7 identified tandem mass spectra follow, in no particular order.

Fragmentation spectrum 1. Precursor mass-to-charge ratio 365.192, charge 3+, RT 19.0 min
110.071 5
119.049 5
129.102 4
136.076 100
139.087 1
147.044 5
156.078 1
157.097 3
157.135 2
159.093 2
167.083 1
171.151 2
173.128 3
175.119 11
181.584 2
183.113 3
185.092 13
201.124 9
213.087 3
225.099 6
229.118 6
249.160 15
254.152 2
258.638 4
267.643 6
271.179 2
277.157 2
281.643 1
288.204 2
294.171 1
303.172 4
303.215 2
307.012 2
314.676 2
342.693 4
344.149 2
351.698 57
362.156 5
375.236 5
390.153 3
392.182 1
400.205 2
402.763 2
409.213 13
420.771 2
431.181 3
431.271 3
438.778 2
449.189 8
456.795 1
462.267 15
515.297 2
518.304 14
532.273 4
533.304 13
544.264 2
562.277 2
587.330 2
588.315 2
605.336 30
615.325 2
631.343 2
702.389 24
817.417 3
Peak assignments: [(175.119, "y1"), (303.215, "y2"), (431.271, "y3"), (518.304, "y4"), (605.336, "y5"), (303.172, "y5++"), (702.389, "y6"), (351.698, "y6++"), (817.417, "y7"), (409.213, "y7++"), (277.157, "b2"), (392.182, "b3"), (587.330, "y5-H2O"), (588.315, "y5-NH3"), (342.693, "y6-H2O++"), (400.205, "y7-H2O++"), (249.160, "a2"), (157.097, "PS-CO internal"), (167.083, "PS-H2O internal"), (185.092, "PS internal"), (201.124, "LD-CO internal"), (213.087, "DP internal"), (229.118, "LD internal"), (136.076, "imm(Y)")]
Putative peptide: YLDPSSQKR (0.99)
Formula: C47H76N14O16; Taxon: Homo sapiens; Measured neutral mass: 1092.554 Da

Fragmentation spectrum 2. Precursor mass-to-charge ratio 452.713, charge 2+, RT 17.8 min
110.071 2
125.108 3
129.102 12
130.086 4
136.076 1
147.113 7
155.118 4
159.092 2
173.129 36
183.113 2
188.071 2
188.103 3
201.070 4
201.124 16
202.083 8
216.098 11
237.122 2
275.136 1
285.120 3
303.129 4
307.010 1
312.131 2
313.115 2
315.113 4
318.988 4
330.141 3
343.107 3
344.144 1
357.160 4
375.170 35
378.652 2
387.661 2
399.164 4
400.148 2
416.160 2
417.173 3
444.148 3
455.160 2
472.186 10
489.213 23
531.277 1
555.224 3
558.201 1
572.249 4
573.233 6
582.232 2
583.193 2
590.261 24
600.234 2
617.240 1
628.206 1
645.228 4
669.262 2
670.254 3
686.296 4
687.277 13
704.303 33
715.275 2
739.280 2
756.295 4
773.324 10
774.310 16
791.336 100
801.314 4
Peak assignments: [(147.113, "y1"), (375.170, "y2"), (489.213, "y3"), (590.261, "y4"), (704.303, "y5"), (791.336, "y6"), (201.124, "b2"), (129.102, "y1-H2O"), (130.086, "y1-NH3"), (357.160, "y2-H2O"), (472.186, "y3-NH3"), (572.249, "y4-H2O"), (573.233, "y4-NH3"), (686.296, "y5-H2O"), (687.277, "y5-NH3"), (344.144, "y5-NH3++"), (773.324, "y6-H2O"), (774.310, "y6-NH3"), (387.661, "y6-NH3++"), (183.113, "b2-H2O"), (173.129, "a2"), (188.103, "NT-CO internal"), (202.083, "SN internal"), (216.098, "NT internal"), (285.120, "SNT-H2O internal"), (303.129, "SNT internal"), (312.131, "NTN-H2O internal"), (315.113, "NC[+125.0477]-CO internal"), (330.141, "NTN internal"), (343.107, "NC[+125.0477] internal"), (417.173, "SNTN internal"), (558.201, "NTNC[+125.0477] internal")]
Putative peptide: LSNTNC[+125.0477]K (0.90)
Taxon: Bos taurus; Measured neutral mass: 903.411 Da

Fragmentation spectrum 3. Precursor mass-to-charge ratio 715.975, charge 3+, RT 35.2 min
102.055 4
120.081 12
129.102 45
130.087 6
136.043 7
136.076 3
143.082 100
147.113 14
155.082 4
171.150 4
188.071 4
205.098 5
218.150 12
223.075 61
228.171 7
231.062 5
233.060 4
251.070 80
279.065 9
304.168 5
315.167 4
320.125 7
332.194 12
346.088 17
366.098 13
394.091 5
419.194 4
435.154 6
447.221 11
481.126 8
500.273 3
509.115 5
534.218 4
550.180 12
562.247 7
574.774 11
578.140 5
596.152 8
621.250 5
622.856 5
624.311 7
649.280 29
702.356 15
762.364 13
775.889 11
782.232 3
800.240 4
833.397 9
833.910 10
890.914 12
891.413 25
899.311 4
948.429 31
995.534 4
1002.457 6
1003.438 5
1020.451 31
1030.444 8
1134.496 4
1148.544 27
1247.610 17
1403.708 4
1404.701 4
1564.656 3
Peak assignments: [(147.113, "y1"), (218.150, "y2"), (332.194, "y3"), (447.221, "y4"), (562.247, "y5"), (649.280, "y6"), (762.364, "y7"), (891.413, "y8"), (1020.451, "y9"), (1148.544, "y10"), (574.774, "y10++"), (1247.610, "y11"), (624.311, "y11++"), (1403.708, "y13"), (702.356, "y13++"), (775.889, "y14++"), (833.397, "y15++"), (890.914, "y16++"), (948.429, "y17++"), (251.070, "b2"), (366.098, "b3"), (481.126, "b4"), (596.152, "b5"), (800.240, "b7"), (899.311, "b8"), (129.102, "y1-H2O"), (130.087, "y1-NH3"), (315.167, "y3-NH3"), (233.060, "b2-H2O"), (578.140, "b5-H2O"), (782.232, "b7-H2O"), (223.075, "a2"), (205.098, "FG internal"), (228.171, "VK internal"), (231.062, "DD internal"), (279.065, "M(diox)D internal"), (304.168, "FGV internal"), (320.125, "DFG internal"), (346.088, "DDD internal"), (394.091, "M(diox)DD internal"), (419.194, "DFGV internal"), (435.154, "DDFG internal"), (500.273, "KEEI internal"), (102.055, "imm(E)"), (120.081, "imm(F)"), (1404.701, "y13 isotope")]
Putative peptide: SM(diox)DDDFGVVKEEISDDNAK (0.90)
Formula: C87H136N22O39S; Taxon: Homo sapiens; Measured neutral mass: 2144.903 Da

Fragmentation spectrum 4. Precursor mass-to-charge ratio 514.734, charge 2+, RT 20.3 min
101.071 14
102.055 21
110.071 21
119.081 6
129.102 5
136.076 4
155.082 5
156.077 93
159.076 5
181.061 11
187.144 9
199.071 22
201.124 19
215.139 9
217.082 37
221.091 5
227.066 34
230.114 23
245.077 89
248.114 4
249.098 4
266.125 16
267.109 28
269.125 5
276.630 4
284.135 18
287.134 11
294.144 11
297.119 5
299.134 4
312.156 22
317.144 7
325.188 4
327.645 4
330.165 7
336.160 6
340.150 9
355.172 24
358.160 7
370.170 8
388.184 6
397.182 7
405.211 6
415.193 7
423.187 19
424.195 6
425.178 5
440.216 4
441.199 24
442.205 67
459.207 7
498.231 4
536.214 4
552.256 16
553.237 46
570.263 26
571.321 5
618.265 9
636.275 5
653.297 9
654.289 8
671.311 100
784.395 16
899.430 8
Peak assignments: [(156.077, "y1"), (284.135, "y2"), (355.172, "y3"), (442.205, "y4"), (570.263, "y5"), (671.311, "y6"), (336.160, "y6++"), (784.395, "y7"), (899.430, "y8"), (245.077, "b2"), (358.160, "b3"), (459.207, "b4"), (266.125, "y2-H2O"), (267.109, "y2-NH3"), (424.195, "y4-H2O"), (425.178, "y4-NH3"), (552.256, "y5-H2O"), (553.237, "y5-NH3"), (276.630, "y5-H2O++"), (653.297, "y6-H2O"), (654.289, "y6-NH3"), (327.645, "y6-NH3++"), (227.066, "b2-H2O"), (340.150, "b3-H2O"), (441.199, "b4-H2O"), (102.055, "a1"), (217.082, "a2"), (330.165, "a3"), (159.076, "SA internal"), (187.144, "IT-CO internal"), (215.139, "IT internal"), (230.114, "TQ internal"), (269.125, "QSA-H2O internal"), (287.134, "QSA internal"), (299.134, "TQS-H2O internal"), (317.144, "TQS internal"), (388.184, "TQSA internal"), (415.193, "QSAQ internal"), (101.071, "imm(Q)"), (110.071, "imm(H)")]
Putative peptide: EDITQSAQH (0.99)
Formula: C41H65N13O18; Taxon: Homo sapiens; Measured neutral mass: 1027.453 Da

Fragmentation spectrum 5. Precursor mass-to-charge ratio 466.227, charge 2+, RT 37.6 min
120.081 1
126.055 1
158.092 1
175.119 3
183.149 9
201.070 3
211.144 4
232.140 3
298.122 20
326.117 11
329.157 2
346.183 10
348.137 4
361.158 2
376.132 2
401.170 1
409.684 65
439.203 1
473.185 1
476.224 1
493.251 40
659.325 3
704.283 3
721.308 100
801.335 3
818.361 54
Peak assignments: [(175.119, "y1"), (232.140, "y2"), (346.183, "y3"), (493.251, "y4"), (721.308, "y5"), (361.158, "y5++"), (818.361, "y6"), (409.684, "y6++"), (211.144, "b2"), (439.203, "b3"), (158.092, "y1-NH3"), (329.157, "y3-NH3"), (476.224, "y4-NH3"), (704.283, "y5-NH3"), (801.335, "y6-NH3"), (401.170, "y6-NH3++"), (183.149, "a2"), (298.122, "PC[+125.0477]-CO internal"), (326.117, "PC[+125.0477] internal"), (348.137, "C[+125.0477]F-CO internal"), (376.132, "C[+125.0477]F internal"), (473.185, "PC[+125.0477]F internal"), (120.081, "imm(F)")]
Putative peptide: LPC[+125.0477]FNGR (0.90)
Measured neutral mass: 930.439 Da

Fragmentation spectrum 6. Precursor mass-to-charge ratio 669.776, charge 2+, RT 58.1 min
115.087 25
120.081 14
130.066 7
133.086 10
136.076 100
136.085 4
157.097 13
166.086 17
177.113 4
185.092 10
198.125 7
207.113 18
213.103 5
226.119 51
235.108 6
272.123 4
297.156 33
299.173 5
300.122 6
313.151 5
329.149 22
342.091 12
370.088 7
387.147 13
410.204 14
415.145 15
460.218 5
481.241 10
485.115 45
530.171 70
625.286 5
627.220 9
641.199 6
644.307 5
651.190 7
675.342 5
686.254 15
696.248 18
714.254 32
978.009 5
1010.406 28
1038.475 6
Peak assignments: [(166.086, "y1"), (329.149, "y2"), (625.286, "y5"), (415.145, "b2"), (530.171, "b3"), (627.220, "b4"), (714.254, "b5"), (1010.406, "b8"), (696.248, "b5-H2O"), (387.147, "a2"), (157.097, "PS-CO internal"), (185.092, "PS internal"), (198.125, "PQ-CO internal"), (207.113, "AY-CO internal"), (226.119, "PQ internal"), (235.108, "AY internal"), (297.156, "PQA internal"), (300.122, "DPS internal"), (313.151, "SPQ internal"), (410.204, "PSPQ internal"), (460.218, "PQAY internal"), (481.241, "PSPQA internal"), (644.307, "PSPQAY internal"), (120.081, "imm(F)"), (136.076, "imm(Y)")]
Putative peptide: C[+125.0477]WDPSPQAYF (0.90)
Taxon: Homo sapiens; Measured neutral mass: 1337.537 Da

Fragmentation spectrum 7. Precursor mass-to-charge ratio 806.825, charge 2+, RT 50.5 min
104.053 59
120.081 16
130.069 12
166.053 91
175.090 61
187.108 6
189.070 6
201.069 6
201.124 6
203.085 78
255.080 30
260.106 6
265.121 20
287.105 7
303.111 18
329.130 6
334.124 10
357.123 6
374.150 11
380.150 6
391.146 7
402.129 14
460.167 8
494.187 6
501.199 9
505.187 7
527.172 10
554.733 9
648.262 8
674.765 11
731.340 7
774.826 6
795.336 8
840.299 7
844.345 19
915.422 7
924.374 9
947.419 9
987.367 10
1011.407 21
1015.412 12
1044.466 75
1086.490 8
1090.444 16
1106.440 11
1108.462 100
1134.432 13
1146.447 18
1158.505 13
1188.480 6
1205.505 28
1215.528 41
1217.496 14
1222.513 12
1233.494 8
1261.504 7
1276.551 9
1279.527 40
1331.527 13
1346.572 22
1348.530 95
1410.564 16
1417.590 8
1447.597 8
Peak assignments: [(166.053, "y1"), (265.121, "y2"), (380.150, "y3"), (924.374, "y7"), (1011.407, "y8"), (1108.462, "y9"), (1222.513, "y10"), (1279.527, "y11"), (1410.564, "y12"), (203.085, "b2"), (334.124, "b3"), (391.146, "b4"), (505.187, "b5"), (840.299, "b8"), (987.367, "b9"), (1134.432, "b10"), (1233.494, "b11"), (1348.530, "b12"), (1447.597, "b13"), (201.124, "y2-CH4SO"), (1044.466, "y9-CH4SO"), (1090.444, "y9-H2O"), (1158.505, "y10-CH4SO"), (1215.528, "y11-CH4SO"), (1261.504, "y11-H2O"), (1346.572, "y12-CH4SO"), (175.090, "a2"), (1106.440, "a10"), (1205.505, "a11"), (774.826, "p-CH4SO++"), (189.070, "MG internal"), (260.106, "AMG internal"), (303.111, "MGN internal"), (374.150, "AMGN internal"), (104.053, "imm(M)"), (120.081, "imm(F)")]
Putative peptide: MAMGNPSEFFVDVM(ox) with a sodium ion in place of a proton (+21.982 Da) (unlocalised) (0.90)
Measured neutral mass: 1611.635 Da

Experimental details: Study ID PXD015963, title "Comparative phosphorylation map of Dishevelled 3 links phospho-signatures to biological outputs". Sample organism: Homo sapiens. Protein cleavage by trypsin. MS/MS on LTQ Orbitrap Elite, fragmentation by HCD.